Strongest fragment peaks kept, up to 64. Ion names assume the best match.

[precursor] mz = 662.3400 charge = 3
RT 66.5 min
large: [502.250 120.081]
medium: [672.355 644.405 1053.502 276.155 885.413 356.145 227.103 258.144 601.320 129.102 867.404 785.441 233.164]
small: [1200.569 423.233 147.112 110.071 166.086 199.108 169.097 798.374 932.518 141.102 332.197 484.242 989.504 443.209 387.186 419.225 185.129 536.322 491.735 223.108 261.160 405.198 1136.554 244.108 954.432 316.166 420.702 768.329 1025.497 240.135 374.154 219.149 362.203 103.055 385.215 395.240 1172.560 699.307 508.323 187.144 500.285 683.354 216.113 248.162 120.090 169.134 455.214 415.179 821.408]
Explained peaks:
110.071  imm. H
120.081  imm. F
129.102  y1-H2O
147.112  y1
169.097  b2-H2O
185.129  LA internal
199.108  PE-CO internal
227.103  PE internal
233.164  FL-CO internal
258.144  y2-H2O
261.160  FL internal
276.155  y2
316.166  PAF internal
332.197  AFL internal
356.145  PEE internal
387.186  y3-H2O
395.240  a4
405.198  y3
423.233  b4
443.209  b8^2
455.214  VPEE internal
484.242  y4-H2O
491.735  b9^2
500.285  PAFLA internal
502.250  y4
508.323  a5
536.322  b5
601.320  y5
672.355  y6
683.354  b6
785.441  y7
798.374  b7
867.404  b8-H2O
885.413  b8
989.504  b10-CH4SO
1053.502  b10
1200.569  b11
Top hit: VSVHLM(ox)DSPAFLAVPEEK (99%)
Mods: oxidation on M6 | Calculated mass: 1983.9976 Da | Precursor mass error: +0.3 ppm | Backbone bonds with an ion: 14 of 17 | Precursor neutral mass: 1983.998 Da

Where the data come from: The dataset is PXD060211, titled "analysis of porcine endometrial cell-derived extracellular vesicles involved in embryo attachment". The material is from Sus scrofa domesticus. The protein sample was treated with trypsin for digestion. Analysis was carried out on Q Exactive.